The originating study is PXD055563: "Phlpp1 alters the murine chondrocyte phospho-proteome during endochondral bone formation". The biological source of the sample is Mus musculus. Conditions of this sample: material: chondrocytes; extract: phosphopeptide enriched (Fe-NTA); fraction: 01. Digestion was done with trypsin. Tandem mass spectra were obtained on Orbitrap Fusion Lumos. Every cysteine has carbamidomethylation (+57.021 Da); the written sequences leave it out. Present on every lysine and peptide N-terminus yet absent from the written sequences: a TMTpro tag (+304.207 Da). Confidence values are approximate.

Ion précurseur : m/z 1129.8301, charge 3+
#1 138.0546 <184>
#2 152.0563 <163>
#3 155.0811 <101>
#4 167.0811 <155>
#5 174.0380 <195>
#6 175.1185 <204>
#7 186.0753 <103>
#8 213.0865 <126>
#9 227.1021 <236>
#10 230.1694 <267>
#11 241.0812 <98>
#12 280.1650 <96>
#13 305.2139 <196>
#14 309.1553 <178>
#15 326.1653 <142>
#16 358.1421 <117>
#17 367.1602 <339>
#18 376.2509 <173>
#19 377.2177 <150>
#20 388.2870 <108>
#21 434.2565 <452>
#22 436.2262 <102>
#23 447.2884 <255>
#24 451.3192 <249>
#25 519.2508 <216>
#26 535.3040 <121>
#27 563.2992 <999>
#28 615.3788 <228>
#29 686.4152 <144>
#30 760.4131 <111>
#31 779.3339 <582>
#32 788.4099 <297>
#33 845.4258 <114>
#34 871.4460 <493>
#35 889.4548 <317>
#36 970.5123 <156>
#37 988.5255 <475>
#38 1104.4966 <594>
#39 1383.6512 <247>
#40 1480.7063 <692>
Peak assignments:
- 155.0811: int. PG
- 175.1185: y1
- 227.1021: int. EP
- 305.2139: tag ion
- 358.1421: int. PEM
- 434.2565: b1
- 519.2508: y4
- 535.3040: a2
- 563.2992: b2
- 760.4131: a4
- 779.3339: y6
- 788.4099: b4
- 871.4460: b5-H2O
- 889.4548: b5
- 970.5123: b6-H2O
- 988.5255: b6
- 1104.4966: y9
- 1383.6512: y12-H3PO4
- 1480.7063: y13-H3PO4
Peptide: EEPQTVPEMPGET(+79.97)PPLS(+79.97)PIDMESQER
ID confidence: 90%
Mods: phosphorylation on T13 and phosphorylation on S17
Calculated mass: 3386.4661 Da
Precursor mass error: +0.7 ppm
Source protein: Transcription factor Jun (Jun, P05627)
Position in protein: 230-255
Species: Mus musculus
Stretches of unproven order: P3-Q4, P7-S17, P18-D20, M21-E22, S23-E25